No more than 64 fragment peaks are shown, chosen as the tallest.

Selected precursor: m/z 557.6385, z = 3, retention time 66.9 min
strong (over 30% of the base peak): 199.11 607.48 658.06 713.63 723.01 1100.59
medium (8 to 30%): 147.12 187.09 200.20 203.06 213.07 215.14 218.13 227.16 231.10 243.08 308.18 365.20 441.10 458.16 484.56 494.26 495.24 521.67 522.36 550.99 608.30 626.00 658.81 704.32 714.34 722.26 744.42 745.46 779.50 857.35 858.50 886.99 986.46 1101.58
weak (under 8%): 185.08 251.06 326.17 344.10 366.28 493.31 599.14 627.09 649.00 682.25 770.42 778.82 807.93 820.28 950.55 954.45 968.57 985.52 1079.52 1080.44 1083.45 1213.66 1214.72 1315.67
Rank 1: LLETIDQ[Deamidated]LHLEFAK
Certainty: outside chance
Other candidates: LLETIDQLHLEFAK picked at isotope +1 - outside chance
Either deamidation, or the instrument picked a heavier isotope.
Assignments (first sequence): 147.12 y1; 199.11 a2; 218.13 y2; 227.16 b2; 365.20 y3; 366.28 y3 isotope; 494.26 y4; 495.24 y4 isotope; 607.48 y5; 608.30 y5 isotope; 658.06 y11^2+; 714.34 y12-17^2+ or y12-18^2+; 723.01 y12^2+; 744.42 y6; 770.42 y13-18^2+; 779.50 y13^2+; 857.35 y7; 968.57 y8-18; 986.46 y8; 1083.45 y9-18; 1214.72 y10; 1315.67 y11

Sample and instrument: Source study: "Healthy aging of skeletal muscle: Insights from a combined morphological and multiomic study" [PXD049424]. The sample material stems from Homo sapiens. Recorded for this sample: material: skeletal muscle biopsy; clinical group: healthy (no neuromuscular disorder); extract: whole tissue protein lysate, tryptic digest. The proteins had been digested by trypsin. The instrument in this experiment was Orbitrap Fusion Lumos; ions were fragmented by HCD. Fragment m/z values are accurate only to about 0.5.